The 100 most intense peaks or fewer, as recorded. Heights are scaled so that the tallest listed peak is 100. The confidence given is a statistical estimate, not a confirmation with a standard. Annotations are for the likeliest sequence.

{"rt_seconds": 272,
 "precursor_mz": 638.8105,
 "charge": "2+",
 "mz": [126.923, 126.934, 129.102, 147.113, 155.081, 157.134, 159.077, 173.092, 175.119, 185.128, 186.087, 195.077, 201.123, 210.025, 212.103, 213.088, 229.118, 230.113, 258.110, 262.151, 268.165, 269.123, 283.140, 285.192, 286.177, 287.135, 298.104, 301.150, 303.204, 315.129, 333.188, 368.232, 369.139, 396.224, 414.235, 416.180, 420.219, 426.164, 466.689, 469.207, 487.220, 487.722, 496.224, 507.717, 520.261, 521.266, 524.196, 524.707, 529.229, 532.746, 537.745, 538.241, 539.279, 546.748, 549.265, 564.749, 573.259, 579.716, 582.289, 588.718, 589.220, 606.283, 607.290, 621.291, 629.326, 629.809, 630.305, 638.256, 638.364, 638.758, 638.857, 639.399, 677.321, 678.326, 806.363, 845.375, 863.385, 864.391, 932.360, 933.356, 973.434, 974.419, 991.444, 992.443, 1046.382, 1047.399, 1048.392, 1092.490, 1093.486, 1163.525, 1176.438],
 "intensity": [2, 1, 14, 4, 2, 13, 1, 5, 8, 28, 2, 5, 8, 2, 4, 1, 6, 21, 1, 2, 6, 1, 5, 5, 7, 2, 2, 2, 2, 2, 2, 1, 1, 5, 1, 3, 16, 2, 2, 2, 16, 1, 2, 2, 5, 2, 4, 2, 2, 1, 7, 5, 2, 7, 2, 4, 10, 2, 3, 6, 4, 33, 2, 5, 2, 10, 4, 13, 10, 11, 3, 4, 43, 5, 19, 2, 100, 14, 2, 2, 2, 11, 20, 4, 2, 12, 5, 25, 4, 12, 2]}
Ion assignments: 175.119 (y(1) +R); 262.151 (y(2) +S); 333.188 (y(3) +A); 420.219 (y(4) +S); 549.265 (y(5) +E); 606.283 (y(6) +G); 677.321 (y(7) +A); 806.363 (y(8) +E); 863.385 (y(9) +G); 991.444 (y(10) +Q); 496.224 (y(10)(2+)); 1092.490 (y(11) +T); 546.748 (y(11)(2+)); 1163.525 (y(12) +A); 185.128 (b(2) +IA); 286.177 (b(3) +T); 414.235 (b(4) +Q); 845.375 (y(9)-H2O); 973.434 (y(10)-H2O); 974.419 (y(10)-NH3); 487.220 (y(10)-H2O(2+)); 537.745 (y(11)-H2O(2+)); 573.259 (y(12)-H2O(2+)); 268.165 (b(3)-H2O); 396.224 (b(4)-H2O); 582.289 (b(6)-H2O); 157.134 (a(2)); 629.809 (parent-H2O(2+)); 155.081 (internal-AT-H2O); 159.077 (internal-SA); 173.092 (internal-AT); 186.087 (internal-QG); 212.103 (internal-TQ-H2O); 230.113 (internal-TQ); 258.110 (internal-GEA); 269.123 (internal-TQG-H2O); 283.140 (internal-ATQ-H2O); 287.135 (internal-TQG); 301.150 (internal-ATQ); 315.129 (internal-QGE); 416.180 (internal-TQGE); 487.722 (y(10)-H2O(2+) iso1); 607.290 (y(6) iso1); 630.305 (parent-H2O(2+) iso1); 678.326 (y(7) iso1); 864.391 (y(9) iso1); 992.443 (y(10) iso1); 1093.486 (y(11) iso1)
Potential peptides:
1. IATQGEAGESASR - near certain
Mass error: +0.7 ppm
Share of listed intensity explained: 75%
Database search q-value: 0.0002
Protein match: Thioredoxin domain-containing protein 3-like (NME8, A0A2B4S579)
Protein's organism: Stylophora pistillata
Observed mass: 1275.606 Da

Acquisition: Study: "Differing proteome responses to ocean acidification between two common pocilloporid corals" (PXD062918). Sample species: Stylophora pistillata. The study asks how two pocilloporid corals, Stylophora pistillata and Pocillopora damicornis, adjust their proteomes to ocean acidification. Colonies were kept for about two months in seawater at control (~480 ppm), moderate (~940 ppm) or high (~2800 ppm) pCO2, and whole-body tissue was analysed by label-free quantitative proteomics with three or more replicates per species and treatment. Sample details: material: whole body tissue; treatment: seawater pCO2 ~940 ppm; time: 62 days; medium: seawater at 28 C; method: Q Exactive HF, label-free. The proteins underwent trypsin digestion. Peptide fragmentation: HCD.